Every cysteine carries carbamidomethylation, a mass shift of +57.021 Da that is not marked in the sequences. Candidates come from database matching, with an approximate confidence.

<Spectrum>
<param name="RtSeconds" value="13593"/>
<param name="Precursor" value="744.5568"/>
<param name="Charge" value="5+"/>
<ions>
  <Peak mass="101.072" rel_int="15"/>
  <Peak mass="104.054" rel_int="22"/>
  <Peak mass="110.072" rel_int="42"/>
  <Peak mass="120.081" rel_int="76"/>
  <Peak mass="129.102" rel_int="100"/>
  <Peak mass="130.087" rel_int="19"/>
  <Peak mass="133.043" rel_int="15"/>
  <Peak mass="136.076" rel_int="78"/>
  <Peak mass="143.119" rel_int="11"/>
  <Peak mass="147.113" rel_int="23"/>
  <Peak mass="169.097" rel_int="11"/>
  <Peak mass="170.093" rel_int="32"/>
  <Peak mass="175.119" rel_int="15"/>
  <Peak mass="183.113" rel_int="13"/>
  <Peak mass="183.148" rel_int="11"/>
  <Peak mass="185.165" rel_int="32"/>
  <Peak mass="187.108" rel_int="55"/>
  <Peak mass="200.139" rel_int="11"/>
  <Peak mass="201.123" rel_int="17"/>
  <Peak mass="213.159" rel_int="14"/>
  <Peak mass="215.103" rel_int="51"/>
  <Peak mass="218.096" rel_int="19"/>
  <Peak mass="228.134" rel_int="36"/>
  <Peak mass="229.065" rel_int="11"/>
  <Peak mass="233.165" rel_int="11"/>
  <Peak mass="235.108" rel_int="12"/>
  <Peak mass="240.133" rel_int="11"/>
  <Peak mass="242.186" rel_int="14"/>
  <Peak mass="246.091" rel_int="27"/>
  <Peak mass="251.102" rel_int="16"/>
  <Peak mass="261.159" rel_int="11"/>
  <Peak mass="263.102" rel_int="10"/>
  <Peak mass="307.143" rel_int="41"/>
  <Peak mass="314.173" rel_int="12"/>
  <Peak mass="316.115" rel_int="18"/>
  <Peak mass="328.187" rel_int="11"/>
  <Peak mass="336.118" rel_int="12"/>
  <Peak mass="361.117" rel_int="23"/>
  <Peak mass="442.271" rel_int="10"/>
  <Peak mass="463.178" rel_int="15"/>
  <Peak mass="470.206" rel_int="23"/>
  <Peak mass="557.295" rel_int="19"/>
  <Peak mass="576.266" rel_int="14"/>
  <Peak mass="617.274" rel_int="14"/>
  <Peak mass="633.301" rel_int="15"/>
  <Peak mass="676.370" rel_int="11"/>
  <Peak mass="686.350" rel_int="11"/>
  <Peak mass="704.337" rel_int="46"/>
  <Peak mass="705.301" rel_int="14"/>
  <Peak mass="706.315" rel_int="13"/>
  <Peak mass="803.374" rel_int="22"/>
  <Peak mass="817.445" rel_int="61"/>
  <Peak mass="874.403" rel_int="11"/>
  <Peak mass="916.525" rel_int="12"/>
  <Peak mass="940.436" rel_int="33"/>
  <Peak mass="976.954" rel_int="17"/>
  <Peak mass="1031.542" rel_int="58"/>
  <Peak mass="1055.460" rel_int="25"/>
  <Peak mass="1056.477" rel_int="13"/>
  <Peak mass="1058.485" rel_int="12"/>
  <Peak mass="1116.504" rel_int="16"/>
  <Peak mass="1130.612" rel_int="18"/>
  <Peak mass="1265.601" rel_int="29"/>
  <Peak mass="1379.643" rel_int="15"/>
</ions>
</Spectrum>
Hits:
#1 LKAEDFIVDVINMDYGMQEKNPIDHVSFYCK - almost certain, 99%
Mods: only the fixed ones | Elemental formula: C166H252N40O51S3 | Calculated mass: 3717.7517 Da | Precursor error: -1.1 ppm | Intensity explained: 82% | Backbone bonds with an ion: 18 of 30 | Protein match: Deoxynucleoside triphosphate triphosphohydrolase SAMHD1 (SAMHD1, Q9Y3Z3) | Position in protein: 493-523 | Neutral mass: 3717.748 Da | Order not fixed by the main ion series: L1-K2, A3-E4, F6-I7, I11-D14, G16-K20, P22-I23, V26-S27
Labelled peaks: y1+ (147.11) | y2+ (307.14) | y3+ (470.21) | y4+ (617.27) | y6+ (803.37) | y7+ (940.44) | y8+ (1055.46) | y10+ (1265.60) | y10++ (633.30) | y11+ (1379.64) | y16++ (976.95) | y17++ (1058.49) | b2+ (242.19) | b4+ (442.27) | b5+ (557.30) | b7+ (817.45) | b8+ (916.53) | b9+ (1031.54) | b10+ (1130.61) | y1-H2O+ (129.10) | y1-NH3+ (130.09) | y9-NH3++ (576.27) | y14-NH3++ (874.40) | b6-H2O+ (686.35) | int(VS-H2O) (169.10) | int(IV-CO) (185.17) | int(VS) (187.11) | int(KA) (200.14) | int(IV) (213.16) | int(VD) (215.10) | int(NM-CO) (218.10) | int(IN) (228.13) | int(FI-CO) (233.17) | int(SF) (235.11) | int(NM) (246.09) | int(FI) (261.16) | int(DF) (263.10) | int(VDV) (314.17) | int(AED) (316.12) | int(IVD) (328.19) | int(DYG) (336.12) | int(NMD) (361.12) | imm(Q) (101.07) | imm(M) (104.05) | imm(H) (110.07) | imm(F) (120.08) | imm(C(cam)) (133.04) | imm(Y) (136.08)

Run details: Sample origin: Homo sapiens. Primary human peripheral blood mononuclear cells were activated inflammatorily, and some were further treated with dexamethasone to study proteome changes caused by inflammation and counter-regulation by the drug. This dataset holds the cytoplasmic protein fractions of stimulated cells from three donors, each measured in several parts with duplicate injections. Sample details: material: peripheral blood mononuclear cells; treatment: inflammatory stimulation; extract: cytoplasmic protein fraction; method: Q Exactive, shotgun LC-MS/MS. Digestion enzyme: trypsin. Fragment ions were generated by HCD.